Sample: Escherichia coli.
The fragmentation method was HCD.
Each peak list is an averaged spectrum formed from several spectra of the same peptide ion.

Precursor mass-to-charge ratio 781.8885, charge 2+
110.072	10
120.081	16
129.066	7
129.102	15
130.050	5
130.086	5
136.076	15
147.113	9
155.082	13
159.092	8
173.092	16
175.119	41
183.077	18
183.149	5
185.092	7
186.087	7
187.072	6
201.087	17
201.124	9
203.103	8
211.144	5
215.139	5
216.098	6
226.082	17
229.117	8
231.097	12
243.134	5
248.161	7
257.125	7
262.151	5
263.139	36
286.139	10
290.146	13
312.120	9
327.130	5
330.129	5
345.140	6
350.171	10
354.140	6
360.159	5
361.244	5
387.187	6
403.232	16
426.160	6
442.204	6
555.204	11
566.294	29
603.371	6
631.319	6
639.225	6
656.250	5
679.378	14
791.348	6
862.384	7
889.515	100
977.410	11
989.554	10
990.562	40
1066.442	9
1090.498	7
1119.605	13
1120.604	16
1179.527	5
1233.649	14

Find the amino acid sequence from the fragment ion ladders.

Precursor m/z 781.8885 at 2+ works out to 1561.762 Da neutral mass.

y-ion series, C-terminus onward, starting at 19.018 (water plus a proton):
y1 175.119: +156.101 = R
y2 290.146: +115.027 = D
y3 403.232: +113.086 = L/I
y4 566.294: +163.062 = Y
y5 679.378: +113.084 = L/I
y7 889.515: +210.137 = a gap (could be L/I + P, in either order)
y8 990.562: +101.047 = T
y9 1119.605: +129.043 = E
y10 1233.649: +114.044 = N
From the end of the y ladder to the whole peptide (MH+): 329.12 = residues not identified by this step

b series | from N-terminus | start H+ (1.007):
b2 201.087: +200.080 = a gap (could be A + E, or C + P, in either order)
b3 330.129: +129.042 = E

Partial sequence: <gap 200.080>ENET<gap 210.137>LYLDR. Read L as L or I.

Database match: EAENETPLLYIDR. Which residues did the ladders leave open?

200.080 = EA (calculated 200.080)
210.137 = PL (calculated 210.137)
The whole peptide comes to 1561.762 Da, against 1561.762 measured.

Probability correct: 0.99
Ion assignments: 136.08 is Y immonium; 173.09 is a(2); 175.12 is y(1); 183.08 is b(2)-H2O; 183.15 is int(PL-CO); 201.09 is b(2); 201.12 is int(ID-CO); 203.10 is int(ET-CO); 211.14 is int(PL); 229.12 is int(ID); 231.10 is int(ET); 290.15 is y(2); 312.12 is b(3)-H2O; 327.13 is int(NET-H2O); 330.13 is b(3); 345.14 is int(NET); 403.23 is y(3); 426.16 is b(4)-H2O; 555.20 is b(5)-H2O; 566.29 is y(4); 656.25 is b(6)-H2O; 679.38 is y(5); 889.52 is y(7); 990.56 is y(8); 1119.61 is y(9); 1120.60 is y(9) iso1; 1233.65 is y(10)